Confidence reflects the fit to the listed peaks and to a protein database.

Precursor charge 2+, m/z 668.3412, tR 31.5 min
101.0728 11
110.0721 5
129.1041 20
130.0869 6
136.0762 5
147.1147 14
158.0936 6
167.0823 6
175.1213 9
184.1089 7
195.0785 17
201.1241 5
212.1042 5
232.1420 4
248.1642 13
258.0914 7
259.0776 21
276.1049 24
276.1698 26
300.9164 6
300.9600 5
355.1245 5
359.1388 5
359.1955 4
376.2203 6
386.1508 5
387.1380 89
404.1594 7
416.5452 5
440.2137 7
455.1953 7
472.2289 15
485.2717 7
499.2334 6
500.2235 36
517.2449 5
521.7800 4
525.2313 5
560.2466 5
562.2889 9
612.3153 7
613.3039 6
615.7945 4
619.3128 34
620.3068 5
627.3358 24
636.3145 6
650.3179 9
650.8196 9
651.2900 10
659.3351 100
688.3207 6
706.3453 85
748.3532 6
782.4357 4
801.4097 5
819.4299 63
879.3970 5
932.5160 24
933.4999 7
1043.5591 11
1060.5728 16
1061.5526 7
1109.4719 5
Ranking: {"QM(+15.99)QLLSGGEQTK": "99%"}
Formula: C54H94N16O21S; Monoisotopic mass: 1334.6500 Da; Error: +13.3 ppm; Bond coverage: 9 of 11; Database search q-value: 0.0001
Peak annotations:
101.0728	a1
129.1041	y1-H2O
130.0869	y1-NH3
147.1147	y1
201.1241	LS internal
212.1042	b2-CH4SO
248.1642	y2
258.0914	b2-H2O
259.0776	b2-NH3
276.1049	b2
359.1955	y3-NH3
376.2203	y3
386.1508	b3-H2O
387.1380	b3-NH3
404.1594	b3
499.2334	b4-H2O
500.2235	b4-NH3
517.2449	b4
521.7800	y10-H2O 2+
562.2889	y5
613.3039	b5-NH3
619.3128	y6
659.3351	prec-H2O 2+
706.3453	y7
819.4299	y8
932.5160	y9
1043.5591	y10-NH3
1060.5728	y10

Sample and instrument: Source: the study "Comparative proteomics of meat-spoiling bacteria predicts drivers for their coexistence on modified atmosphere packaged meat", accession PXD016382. Conditions of this sample: material: bacterial cells; medium: meat simulation medium; time: exponential growth phase. The digest was prepared with trypsin. How were the spectra acquired? On Q Exactive HF-X, using HCD.